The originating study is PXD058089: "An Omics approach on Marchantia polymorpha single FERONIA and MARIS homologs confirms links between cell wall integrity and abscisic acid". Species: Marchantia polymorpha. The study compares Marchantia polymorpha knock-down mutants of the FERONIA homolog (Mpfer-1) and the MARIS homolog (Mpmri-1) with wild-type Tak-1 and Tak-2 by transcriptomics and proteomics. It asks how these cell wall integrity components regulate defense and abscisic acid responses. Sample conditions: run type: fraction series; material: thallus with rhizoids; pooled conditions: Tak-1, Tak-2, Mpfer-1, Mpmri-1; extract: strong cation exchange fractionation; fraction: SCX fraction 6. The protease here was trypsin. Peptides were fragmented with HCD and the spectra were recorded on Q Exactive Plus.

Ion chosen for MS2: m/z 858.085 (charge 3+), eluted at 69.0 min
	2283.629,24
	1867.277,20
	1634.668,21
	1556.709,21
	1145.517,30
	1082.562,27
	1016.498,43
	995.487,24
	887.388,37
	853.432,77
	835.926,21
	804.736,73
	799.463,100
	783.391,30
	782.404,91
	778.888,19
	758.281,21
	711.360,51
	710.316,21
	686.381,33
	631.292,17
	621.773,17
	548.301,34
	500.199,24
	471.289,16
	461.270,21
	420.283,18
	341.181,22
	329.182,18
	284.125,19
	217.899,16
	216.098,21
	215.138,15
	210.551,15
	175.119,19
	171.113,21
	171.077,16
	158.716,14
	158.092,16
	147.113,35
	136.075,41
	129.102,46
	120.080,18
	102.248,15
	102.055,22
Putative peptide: KAAVTSQLPGETDEEYAAYSSQVK
Estimated probability: 90%
Alternative assignments: none found
Mods: none; Chemical formula: C111H174N28O42; Bonds covered: 10 of 23; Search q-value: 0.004; Source protein: NAD-dependent epimerase/dehydratase domain-containing protein (AXG93_3822s1230, A0A176WJZ0); Location: 125-148; Protein's organism: Marchantia polymorpha; Specificity: one end was not made by the enzyme; Order taken from the database: K1-T5, S6-Q7, P9-E15, S21-V23
What each peak is: imm E (102.055) | y1-H2O (129.102) | imm Y (136.075) | y1 (147.113) | int AV (171.113) | int SQ (216.098) | int PGE (284.125) | int SQL (329.182) | y4 (461.270) | b5 (471.289) | int PGETD (500.199) | y5 (548.301) | b7 (686.381) | y6 (711.360) | y7 (782.404) | b8 (799.463) | y8 (853.432) | y16 2+ (887.388) | y9 (1016.498)